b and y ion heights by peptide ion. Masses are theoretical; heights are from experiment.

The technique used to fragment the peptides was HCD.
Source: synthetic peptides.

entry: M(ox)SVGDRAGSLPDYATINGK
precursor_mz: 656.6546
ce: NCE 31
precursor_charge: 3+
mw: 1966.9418
mz_array: [147.11,204.13,235.07,318.18,334.14,383.71,395.68,431.26,439.20,489.75,495.74,532.31,546.29,601.78,603.35,662.29,683.31,731.89,766.41,789.40,790.35,817.91,867.44,877.38,881.44,910.96,978.49,990.47,1202.55]
intensity_array: [0.04,0.11,0.24,0.25,0.18,0.01,0.03,0.13,0.18,1.00,0.03,0.28,0.03,0.04,0.31,0.02,0.01,0.04,0.39,0.04,0.03,0.53,0.29,0.35,0.34,0.16,0.72,0.52,0.06]
ion: ["y1","y2","b2","y3","b3","y7++","b8++","y4","b9++","y9++","b10++","y5","y10++","b12++","y6","b6","b13++","y14++","y7","y15++","b8","y16++","y17++","b9","y8","y18++","y9","b10","b12"]

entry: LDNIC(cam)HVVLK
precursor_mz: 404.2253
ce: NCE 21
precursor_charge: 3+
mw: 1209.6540
mz_array: [147.11,229.12,260.20,343.16,359.27,377.17,378.22,434.76,458.33,491.78,549.29,595.39,755.42,868.51,951.47]
intensity_array: [0.05,0.12,0.04,0.04,0.03,0.01,0.07,0.09,0.03,0.46,1.00,0.04,0.12,0.02,0.04]
ion: ["y1","b2","y2","b3","y3","b6++","y6++","y7++","y4","y8++","y9++","y5","y6","y7","b8"]

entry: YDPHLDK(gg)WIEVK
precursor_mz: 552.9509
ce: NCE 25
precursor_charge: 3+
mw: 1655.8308
mz_array: [147.11,246.18,279.10,375.22,458.77,488.31,492.23,516.28,572.82,585.27,626.29,641.35,674.39,689.88,706.34,741.32,747.39,916.53,1031.55,1144.64]
intensity_array: [0.03,0.08,0.20,0.04,0.02,0.05,0.02,0.01,0.01,0.03,0.01,0.07,0.04,1.00,0.04,0.01,0.13,0.01,0.01,0.02]
ion: ["y1","y2","b2","y3","y6++","y4","b7++","y7++","y8++","b8++","b5","y9++","y5","y10++","b10++","b6","y11++","y6","y7","y8"]

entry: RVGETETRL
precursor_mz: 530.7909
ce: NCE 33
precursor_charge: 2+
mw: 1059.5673
mz_array: [132.10,389.25,442.24,465.24,543.29,619.34,672.33,773.38,805.41,904.47]
intensity_array: [0.07,0.79,0.21,0.29,0.07,0.14,1.00,0.14,0.29,0.21]
ion: ["y1","y3","b4","b8++","b5","y5","b6","b7","y7","y8"]

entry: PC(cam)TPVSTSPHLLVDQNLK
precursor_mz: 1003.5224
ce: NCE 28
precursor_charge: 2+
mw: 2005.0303
mz_array: [258.09,359.14,502.30,555.26,617.33,642.29,716.39,824.46,829.48,873.93,874.98,930.47,942.56,955.00,1176.67,1263.71,1290.65,1364.75,1389.72,1451.79,1504.75,1647.91]
intensity_array: [0.56,1.00,0.44,0.33,0.33,0.11,0.22,1.00,0.33,0.22,0.67,0.22,0.11,0.22,0.67,0.33,0.11,0.22,0.11,0.22,0.11,0.33]
ion: ["b2","b3","y4","b5","y5","b6","y6","y15++","y7","b16++","y16++","b17++","y8","y17++","y10","y11","b12","y12","b13","y13","b14","y15"]